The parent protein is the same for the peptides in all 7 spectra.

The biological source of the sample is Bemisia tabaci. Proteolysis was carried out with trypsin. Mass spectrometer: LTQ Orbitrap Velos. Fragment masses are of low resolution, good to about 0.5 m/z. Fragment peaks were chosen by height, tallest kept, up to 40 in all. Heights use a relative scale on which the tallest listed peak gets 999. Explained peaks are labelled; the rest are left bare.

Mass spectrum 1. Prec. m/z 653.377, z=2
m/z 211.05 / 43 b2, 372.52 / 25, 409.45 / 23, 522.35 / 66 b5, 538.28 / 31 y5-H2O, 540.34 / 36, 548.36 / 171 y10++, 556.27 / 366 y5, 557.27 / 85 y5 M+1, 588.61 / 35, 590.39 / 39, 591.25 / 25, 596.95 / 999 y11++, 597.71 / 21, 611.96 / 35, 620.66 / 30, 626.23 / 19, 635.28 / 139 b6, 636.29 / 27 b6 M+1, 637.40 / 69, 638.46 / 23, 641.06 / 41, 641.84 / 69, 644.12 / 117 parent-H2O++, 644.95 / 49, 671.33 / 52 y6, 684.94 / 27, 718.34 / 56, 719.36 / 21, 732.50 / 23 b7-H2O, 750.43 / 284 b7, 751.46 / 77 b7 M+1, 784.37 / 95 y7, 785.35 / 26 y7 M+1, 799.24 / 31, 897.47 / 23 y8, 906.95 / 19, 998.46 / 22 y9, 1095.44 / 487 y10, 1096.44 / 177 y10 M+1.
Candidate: IPPTLLDPSPQK [confident]

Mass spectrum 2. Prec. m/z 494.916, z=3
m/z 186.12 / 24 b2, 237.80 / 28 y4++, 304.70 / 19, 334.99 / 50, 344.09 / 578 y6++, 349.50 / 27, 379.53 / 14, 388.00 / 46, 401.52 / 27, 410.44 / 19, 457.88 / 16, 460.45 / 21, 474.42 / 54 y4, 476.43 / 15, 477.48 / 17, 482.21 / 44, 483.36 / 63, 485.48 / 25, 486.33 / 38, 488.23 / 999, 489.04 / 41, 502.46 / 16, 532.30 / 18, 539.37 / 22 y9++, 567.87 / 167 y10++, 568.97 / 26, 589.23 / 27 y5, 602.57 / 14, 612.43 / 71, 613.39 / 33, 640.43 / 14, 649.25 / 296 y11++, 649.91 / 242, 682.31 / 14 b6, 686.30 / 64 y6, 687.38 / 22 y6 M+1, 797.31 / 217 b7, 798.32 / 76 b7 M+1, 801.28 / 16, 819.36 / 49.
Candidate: GKYGYIDPDGNKR [confident]

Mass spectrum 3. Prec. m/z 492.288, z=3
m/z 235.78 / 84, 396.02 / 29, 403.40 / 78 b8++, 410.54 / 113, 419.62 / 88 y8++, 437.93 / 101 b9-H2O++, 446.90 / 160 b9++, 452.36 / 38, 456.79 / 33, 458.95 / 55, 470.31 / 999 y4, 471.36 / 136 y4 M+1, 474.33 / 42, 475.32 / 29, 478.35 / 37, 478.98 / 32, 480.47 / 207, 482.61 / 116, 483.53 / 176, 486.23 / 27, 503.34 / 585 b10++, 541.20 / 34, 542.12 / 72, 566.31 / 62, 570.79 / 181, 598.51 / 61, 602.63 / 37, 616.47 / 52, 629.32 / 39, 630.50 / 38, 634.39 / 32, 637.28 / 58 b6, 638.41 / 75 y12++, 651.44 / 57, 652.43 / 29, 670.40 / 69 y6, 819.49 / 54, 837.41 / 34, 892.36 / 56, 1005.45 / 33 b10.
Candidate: AQLRPAPASLPTPR [confident]

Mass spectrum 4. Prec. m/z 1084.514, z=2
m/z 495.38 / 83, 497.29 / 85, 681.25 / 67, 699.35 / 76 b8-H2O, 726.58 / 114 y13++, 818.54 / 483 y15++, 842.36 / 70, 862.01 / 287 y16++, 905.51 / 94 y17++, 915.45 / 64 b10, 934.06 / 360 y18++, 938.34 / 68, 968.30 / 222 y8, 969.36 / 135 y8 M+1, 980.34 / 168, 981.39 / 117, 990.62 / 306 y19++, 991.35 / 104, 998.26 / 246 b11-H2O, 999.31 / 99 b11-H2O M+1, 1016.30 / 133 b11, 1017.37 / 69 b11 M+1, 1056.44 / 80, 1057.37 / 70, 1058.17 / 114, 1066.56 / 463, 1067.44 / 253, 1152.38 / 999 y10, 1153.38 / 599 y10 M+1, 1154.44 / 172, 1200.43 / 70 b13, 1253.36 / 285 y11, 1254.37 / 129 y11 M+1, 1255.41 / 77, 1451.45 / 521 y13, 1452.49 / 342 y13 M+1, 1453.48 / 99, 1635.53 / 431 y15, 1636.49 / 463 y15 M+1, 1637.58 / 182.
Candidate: STIGSSPSPTTPSPNFDSNFK [confident]

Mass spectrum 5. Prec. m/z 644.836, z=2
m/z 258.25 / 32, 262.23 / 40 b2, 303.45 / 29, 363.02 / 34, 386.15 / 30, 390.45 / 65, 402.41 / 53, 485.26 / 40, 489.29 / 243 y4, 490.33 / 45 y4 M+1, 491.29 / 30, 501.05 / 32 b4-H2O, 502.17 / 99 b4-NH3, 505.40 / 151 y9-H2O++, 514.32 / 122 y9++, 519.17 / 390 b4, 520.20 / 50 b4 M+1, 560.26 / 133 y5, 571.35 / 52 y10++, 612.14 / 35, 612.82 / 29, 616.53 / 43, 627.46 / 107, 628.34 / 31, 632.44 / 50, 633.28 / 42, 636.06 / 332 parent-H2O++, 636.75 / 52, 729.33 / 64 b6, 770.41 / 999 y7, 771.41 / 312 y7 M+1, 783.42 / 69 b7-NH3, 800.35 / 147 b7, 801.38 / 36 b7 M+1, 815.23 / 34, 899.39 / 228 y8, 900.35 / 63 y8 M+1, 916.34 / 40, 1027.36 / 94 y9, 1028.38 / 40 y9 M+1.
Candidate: FNQEPLASVQR [confident]

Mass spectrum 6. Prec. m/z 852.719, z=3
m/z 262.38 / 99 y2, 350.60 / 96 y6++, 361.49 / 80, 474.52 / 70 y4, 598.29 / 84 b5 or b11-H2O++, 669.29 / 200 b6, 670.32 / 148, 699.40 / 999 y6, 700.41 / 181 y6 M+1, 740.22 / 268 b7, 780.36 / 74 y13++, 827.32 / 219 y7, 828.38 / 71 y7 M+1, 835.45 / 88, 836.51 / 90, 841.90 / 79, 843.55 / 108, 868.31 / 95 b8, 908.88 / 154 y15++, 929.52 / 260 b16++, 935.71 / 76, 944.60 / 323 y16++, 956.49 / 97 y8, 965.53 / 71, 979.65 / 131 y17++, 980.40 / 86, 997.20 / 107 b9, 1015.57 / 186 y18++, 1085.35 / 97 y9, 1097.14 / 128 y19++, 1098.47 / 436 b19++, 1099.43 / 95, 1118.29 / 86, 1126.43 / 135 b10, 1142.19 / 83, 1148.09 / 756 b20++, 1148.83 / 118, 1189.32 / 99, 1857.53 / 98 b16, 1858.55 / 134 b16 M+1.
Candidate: AEYYAAAQEESEEEEQPQLVSR [confident]

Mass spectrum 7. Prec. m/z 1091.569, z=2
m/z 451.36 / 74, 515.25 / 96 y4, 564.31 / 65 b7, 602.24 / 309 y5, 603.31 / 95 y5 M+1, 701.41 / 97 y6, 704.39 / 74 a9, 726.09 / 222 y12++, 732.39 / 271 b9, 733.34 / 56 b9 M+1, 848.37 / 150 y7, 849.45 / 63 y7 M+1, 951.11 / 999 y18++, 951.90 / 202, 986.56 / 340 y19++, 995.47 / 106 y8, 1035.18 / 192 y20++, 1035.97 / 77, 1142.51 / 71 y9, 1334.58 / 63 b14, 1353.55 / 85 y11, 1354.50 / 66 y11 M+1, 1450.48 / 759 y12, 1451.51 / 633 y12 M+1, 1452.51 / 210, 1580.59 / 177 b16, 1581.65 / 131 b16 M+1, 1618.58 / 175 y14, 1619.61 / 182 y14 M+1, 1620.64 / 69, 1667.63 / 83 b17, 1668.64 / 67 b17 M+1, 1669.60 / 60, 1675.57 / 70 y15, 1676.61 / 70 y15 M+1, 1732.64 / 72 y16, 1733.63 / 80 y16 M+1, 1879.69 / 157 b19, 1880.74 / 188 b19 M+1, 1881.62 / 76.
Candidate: LPAPAGGPAPPNFFFVSPDQR [fairly confident]

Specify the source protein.
Cuticular protein (BEMITA_LOCUS6401, A0A9P0CE24).

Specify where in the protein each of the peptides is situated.
AEYYAAAQEESEEEEQPQLVSR (42-63), AQLRPAPASLPTPR (69-82), GKYGYIDPDGNKR (131-143), STIGSSPSPTTPSPNFDSNFK (294-314), IPPTLLDPSPQK (426-437), FNQEPLASVQR (438-448), LPAPAGGPAPPNFFFVSPDQR (461-481).

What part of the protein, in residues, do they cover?
114/500 residues (23%).